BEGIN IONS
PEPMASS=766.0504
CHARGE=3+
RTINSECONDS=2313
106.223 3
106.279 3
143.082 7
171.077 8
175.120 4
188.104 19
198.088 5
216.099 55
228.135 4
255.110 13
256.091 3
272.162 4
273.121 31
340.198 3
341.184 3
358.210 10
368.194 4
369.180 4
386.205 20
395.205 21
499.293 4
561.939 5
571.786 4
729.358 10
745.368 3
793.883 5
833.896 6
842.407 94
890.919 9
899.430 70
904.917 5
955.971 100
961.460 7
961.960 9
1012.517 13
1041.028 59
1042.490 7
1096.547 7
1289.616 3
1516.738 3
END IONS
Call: NTGIINPESVEEYIARDGYR, probability 0.99
Modified residues: none; Elemental formula: C99H154N28O35; Matched intensity: 88%; Backbone bonds with an ion: 10 of 19; Precursor neutral mass: 2295.129 Da; Stretches of unproven order: N1-T2, S9-E11, E12-D17, G18-Y19
Marked peaks:
- 175.120: y1+
- 395.205: y3+
- 571.786: y9++
- 729.358: y12++
- 793.883: y13++
- 842.407: y14++
- 899.430: y15++
- 955.971: y16++
- 1012.517: y17++
- 1041.028: y18++
- 216.099: b2+
- 273.121: b3+
- 386.205: b4+
- 499.293: b5+
- 833.896: y14-NH3++
- 890.919: y15-NH3++
- 198.088: b2-H2O+
- 255.110: b3-H2O+
- 256.091: b3-NH3+
- 368.194: b4-H2O+
- 369.180: b4-NH3+
- 188.104: a2+
- 358.210: a4+
- 228.135: internal IN
- 272.162: internal TGI

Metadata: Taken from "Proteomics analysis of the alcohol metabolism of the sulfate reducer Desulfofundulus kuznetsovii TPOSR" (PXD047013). Sample organism: Desulfofundulus sp. TPOSR. Recorded for this sample: strain: TPOSR (DSM 110707); genome: GCF_011393055.1; material: cells; treatment: methanol (20 mM) as electron donor; time: mid-exponential phase. Cleaved with trypsin. The mass spectrometer used was Orbitrap Exploris 480, with HCD as the fragmentation method.